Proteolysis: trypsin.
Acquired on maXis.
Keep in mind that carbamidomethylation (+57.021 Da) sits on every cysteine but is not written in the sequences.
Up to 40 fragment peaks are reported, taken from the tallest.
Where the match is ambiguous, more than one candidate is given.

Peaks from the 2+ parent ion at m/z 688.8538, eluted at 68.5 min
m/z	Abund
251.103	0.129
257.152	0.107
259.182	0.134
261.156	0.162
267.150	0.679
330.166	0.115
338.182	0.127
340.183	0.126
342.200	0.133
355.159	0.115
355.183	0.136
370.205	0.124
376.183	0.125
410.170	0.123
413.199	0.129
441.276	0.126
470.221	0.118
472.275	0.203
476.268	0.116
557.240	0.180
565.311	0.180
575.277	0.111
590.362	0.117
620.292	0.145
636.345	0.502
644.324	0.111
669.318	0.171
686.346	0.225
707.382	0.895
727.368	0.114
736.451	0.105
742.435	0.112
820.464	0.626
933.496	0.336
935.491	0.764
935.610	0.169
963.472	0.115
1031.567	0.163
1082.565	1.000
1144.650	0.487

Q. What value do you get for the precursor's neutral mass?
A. A neutral mass of 1375.693 Da follows from (m/z − 1.00728) × 2.

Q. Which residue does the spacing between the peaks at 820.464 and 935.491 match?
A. The interval measures 115.027 and matches aspartate (D), residue mass 115.027.

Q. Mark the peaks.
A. 338.182 y2 +YR | 565.311 y4 +NL | 636.345 y5 +A | 707.382 y6 +A | 820.464 y7 +I | 935.491 y8 +D | 1082.565 y9 +F | 557.240 b4 | 267.150 a2 | 376.183 int. FDI | 410.170 int. FFD

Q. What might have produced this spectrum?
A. FFFDIAANLYR
Confidence: almost certain, 99%
Also possible: -